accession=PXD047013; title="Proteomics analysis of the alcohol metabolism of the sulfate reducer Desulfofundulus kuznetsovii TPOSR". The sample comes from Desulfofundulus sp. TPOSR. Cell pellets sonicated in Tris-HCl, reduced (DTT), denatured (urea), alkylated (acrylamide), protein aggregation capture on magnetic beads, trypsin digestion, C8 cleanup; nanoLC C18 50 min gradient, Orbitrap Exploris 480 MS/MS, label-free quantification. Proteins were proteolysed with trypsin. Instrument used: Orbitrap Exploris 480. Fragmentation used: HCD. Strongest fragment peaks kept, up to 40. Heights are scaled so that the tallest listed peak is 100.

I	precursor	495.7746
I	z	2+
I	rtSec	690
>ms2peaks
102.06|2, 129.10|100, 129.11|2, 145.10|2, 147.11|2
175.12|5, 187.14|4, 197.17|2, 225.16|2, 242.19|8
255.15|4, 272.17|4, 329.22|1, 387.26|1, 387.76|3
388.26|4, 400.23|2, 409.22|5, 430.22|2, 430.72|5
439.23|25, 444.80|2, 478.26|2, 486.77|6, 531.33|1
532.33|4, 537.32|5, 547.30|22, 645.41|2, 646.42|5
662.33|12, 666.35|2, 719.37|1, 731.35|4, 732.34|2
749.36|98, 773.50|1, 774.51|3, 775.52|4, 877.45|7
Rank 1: LKSDFQPR
Reliability: confident, 99%
Mods: none; Formula: C44H71N13O13; Calculated monoisotopic mass: 989.5294 Da; Error: +5.3 ppm; Matched intensity: 57%; Cleavages seen: 7 of 7; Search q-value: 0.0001
Fragment annotation: 129.11 -> immonium R | 175.12 -> y1 | 225.16 -> b2-NH3 | 242.19 -> b2 | 255.15 -> y2-NH3 | 272.17 -> y2 | 329.22 -> b3 | 400.23 -> y3 | 430.22 -> y7-H2O²⁺ | 430.72 -> y7-NH3²⁺ | 439.23 -> y7²⁺ | 486.77 -> precursor-H2O²⁺ | 547.30 -> y4 | 662.33 -> y5 | 731.35 -> y6-H2O | 732.34 -> y6-NH3 | 749.36 -> y6 | 877.45 -> y7